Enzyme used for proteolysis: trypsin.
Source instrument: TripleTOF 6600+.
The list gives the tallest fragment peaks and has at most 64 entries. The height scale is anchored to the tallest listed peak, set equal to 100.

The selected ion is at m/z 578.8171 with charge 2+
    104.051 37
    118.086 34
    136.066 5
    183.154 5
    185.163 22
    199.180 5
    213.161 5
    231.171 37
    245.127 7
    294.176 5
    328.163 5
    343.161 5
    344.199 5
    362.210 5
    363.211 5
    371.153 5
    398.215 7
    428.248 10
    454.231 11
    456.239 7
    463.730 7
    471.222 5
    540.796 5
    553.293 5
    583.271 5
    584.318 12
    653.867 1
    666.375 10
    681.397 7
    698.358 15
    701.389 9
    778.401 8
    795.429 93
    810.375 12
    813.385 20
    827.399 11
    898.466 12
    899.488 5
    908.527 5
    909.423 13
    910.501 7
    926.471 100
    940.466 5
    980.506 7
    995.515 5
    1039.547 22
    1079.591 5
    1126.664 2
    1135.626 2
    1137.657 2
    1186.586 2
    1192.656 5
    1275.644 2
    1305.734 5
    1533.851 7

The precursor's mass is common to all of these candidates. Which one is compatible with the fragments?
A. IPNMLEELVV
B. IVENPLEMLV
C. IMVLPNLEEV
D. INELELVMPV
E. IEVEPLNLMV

B - IVENPLEMLV. In terms of matched b and y ions, the counts are 5 for A, 11 for B, 4 for C, 2 for D and 5 for E.

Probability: 99%
Interpreted peaks: {"b8": 926.471, "b7": 795.429, "y2": 231.171, "imm M": 104.051, "y1": 118.086, "b9": 1039.547, "a2": 185.163, "b8-NH3": 909.423, "a8": 898.466, "int ENPL": 454.231, "a4": 428.248, "b6": 666.375, "y6": 701.389, "b7-NH3": 778.401, "b4": 456.239, "b2": 213.161, "int VEN": 343.161, "y3-H2O": 344.199, "y3": 362.210, "int PLEM": 471.222, "b5": 553.293}